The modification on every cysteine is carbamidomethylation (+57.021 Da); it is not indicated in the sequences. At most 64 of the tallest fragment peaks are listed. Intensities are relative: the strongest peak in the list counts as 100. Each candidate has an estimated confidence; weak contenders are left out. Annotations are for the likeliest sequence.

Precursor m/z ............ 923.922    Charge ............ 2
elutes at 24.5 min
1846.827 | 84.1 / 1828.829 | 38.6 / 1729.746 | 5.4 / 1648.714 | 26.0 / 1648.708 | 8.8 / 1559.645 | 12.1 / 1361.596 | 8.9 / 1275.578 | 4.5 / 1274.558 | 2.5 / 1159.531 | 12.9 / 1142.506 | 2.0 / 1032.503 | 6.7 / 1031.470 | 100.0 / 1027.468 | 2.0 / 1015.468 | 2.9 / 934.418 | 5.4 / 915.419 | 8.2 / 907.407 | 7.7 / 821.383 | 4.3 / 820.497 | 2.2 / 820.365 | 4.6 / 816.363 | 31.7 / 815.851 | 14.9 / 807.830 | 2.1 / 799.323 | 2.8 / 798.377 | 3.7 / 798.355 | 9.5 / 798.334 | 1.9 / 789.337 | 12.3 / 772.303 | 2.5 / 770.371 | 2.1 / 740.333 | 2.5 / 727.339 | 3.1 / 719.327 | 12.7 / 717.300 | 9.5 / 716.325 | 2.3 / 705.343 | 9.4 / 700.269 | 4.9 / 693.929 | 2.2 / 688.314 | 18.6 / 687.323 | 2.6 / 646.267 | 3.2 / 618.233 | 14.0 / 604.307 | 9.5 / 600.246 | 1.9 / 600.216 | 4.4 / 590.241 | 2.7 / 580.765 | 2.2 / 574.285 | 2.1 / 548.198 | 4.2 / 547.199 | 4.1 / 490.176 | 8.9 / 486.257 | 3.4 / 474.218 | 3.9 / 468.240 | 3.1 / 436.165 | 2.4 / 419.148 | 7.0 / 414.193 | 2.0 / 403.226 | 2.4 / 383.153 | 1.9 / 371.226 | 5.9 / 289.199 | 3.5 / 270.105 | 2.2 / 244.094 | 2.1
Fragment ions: y3 = 403.226 | y5 = 604.307 | y6 = 719.327 | y7 = 820.365 | y8 = 934.418 | y9 = 1031.470 | y10 = 1159.531 | y11 = 1274.558 | y12 = 1361.596 | y14++ = 789.337 | y15 = 1648.708 | b4 = 371.226 | b5 = 486.257 | b7 = 688.314 | b8 = 816.363 | b10 = 1027.468 | b15 = 1559.645 | y10-NH3 = 1142.506 | y15-H2O++ = 815.851 | y16-H2O = 1729.746 | b5-H2O = 468.240 | b8-H2O = 798.355 | precursor-NH3++ = 915.419 | precursor = 1846.827 | internal-DQ = 244.094
Best match: VVATDSDQPNTDNSDIR [high]
Modified residues: none | Share of listed intensity explained: 64% | Backbone bonds with an ion: 13 of 16 | Protein match: Cadherin domain-containing protein (A0A8C9ZDM0) | Residues: 160-176 | Residues whose order the peaks leave open: N13-S14, I16-R17

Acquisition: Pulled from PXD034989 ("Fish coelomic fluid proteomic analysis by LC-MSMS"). The peptides result from digestion with trypsin. Instrument: timsTOF Pro.